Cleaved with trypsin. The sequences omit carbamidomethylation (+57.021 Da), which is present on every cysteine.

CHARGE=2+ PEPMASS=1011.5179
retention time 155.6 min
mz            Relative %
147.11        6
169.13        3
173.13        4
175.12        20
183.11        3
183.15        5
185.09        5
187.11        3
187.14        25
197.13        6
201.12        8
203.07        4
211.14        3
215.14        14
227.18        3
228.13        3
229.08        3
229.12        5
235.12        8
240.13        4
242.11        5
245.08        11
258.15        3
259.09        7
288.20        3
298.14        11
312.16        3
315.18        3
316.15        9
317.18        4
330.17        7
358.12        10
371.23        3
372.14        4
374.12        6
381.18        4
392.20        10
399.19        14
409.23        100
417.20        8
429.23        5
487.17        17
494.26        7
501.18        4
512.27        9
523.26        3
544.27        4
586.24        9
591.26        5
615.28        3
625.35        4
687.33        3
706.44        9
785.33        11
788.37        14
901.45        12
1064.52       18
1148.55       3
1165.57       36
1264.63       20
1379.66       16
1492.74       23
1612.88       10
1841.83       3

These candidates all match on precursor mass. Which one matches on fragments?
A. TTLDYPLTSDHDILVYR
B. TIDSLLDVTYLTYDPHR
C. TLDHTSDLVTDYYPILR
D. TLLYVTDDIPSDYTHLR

Option B.

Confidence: 90%
Assignments:
| m/z | ion |
|---|---|
| 409.23 | y3 |
| 1165.57 | y9 |
| 187.14 | a2 |
| 1492.74 | y12 |
| 1264.63 | y10 |
| 175.12 | y1 |
| 1064.52 | y8 |
| 1379.66 | y11 |
| 399.19 | b4-H2O |
| 215.14 | b2 |
| 788.37 | y6 |
| 901.45 | y7 |
| 298.14 | internal-IDS-H2O |
| 392.20 | y3-NH3 |
| 512.27 | b5-H2O |
| 316.15 | internal-IDS |
| 417.20 | b4 |
| 235.12 | internal-PH |
| 201.12 | internal-SL |
| 330.17 | b3 |
| 197.13 | b2-H2O |
| 429.23 | internal-IDSL |
| 229.12 | internal-ID |
| 173.13 | internal-SL-CO |
| 203.07 | internal-DS |
| 625.35 | b6-H2O |
| 687.33 | y5 |
| 1148.55 | y9-NH3 |
| 183.11 | internal-SL-H2O |
| 227.18 | internal-LL |
| 312.16 | b3-H2O |